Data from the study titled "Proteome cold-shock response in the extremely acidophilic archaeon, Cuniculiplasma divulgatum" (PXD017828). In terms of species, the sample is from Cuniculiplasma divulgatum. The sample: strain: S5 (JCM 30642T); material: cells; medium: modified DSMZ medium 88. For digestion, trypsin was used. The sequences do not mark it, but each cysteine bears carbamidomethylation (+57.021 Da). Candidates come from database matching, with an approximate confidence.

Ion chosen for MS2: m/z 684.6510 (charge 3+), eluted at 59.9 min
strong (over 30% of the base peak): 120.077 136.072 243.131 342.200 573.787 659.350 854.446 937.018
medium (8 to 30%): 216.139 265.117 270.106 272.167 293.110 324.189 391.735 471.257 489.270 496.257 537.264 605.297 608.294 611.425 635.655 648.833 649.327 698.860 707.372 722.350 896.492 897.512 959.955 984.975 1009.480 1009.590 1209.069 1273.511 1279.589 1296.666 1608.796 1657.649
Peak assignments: b5 (471.257)
Proposed peptides:
#1 SINVGDIAPDFEGTTDSGEK: 60%
Observed mass: 2050.931 Da